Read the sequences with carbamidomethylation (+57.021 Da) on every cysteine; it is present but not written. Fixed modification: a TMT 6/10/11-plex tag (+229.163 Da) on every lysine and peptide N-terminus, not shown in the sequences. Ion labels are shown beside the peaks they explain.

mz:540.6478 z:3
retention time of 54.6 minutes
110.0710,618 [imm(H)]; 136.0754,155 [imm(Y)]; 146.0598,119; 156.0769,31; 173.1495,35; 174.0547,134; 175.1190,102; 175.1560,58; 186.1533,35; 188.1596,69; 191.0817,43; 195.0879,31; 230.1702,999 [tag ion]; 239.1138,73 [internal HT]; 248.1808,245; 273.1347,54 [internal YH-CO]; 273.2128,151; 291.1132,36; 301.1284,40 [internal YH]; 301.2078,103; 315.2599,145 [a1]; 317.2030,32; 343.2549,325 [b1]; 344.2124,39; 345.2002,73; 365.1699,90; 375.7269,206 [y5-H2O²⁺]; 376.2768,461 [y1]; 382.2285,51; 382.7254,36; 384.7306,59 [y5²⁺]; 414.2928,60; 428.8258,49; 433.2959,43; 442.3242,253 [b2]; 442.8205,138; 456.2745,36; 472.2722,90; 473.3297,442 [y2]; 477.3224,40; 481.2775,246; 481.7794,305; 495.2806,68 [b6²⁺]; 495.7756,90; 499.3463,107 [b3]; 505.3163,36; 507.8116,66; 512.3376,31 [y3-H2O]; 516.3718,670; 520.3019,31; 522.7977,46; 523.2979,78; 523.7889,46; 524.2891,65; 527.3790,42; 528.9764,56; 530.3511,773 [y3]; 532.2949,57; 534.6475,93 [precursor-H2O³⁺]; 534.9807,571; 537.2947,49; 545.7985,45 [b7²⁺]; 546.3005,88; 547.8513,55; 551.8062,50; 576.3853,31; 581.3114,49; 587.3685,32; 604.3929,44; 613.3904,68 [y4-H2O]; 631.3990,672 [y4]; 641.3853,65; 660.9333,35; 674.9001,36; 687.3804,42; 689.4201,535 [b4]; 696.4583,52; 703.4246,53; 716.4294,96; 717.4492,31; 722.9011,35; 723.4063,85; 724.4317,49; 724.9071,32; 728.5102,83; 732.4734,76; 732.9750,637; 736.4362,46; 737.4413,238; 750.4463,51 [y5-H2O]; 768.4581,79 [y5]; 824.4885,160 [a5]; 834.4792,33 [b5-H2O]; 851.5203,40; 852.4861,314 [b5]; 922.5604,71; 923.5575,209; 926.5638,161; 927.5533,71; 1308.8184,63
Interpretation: IVGW(+3.99)YHTGPK [90%]
PTMs: oxidation to kynurenine on W4
Molecular formula: C71[13C]8H120N16[15N]2O18
Calculated monoisotopic mass: 1618.9237 Da
Explained intensity: 49%
Order taken from the database: none

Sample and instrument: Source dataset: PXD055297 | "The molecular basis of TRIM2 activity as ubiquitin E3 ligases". The study covers Homo sapiens and Mus musculus. Experimental condition: method: TMT isobaric labelling, high pH reversed-phase fractionation, nanoLC-MS/MS DDA; fraction: fraction 7. The peptides come from proteins digested with trypsin. The spectra were recorded with HCD fragmentation.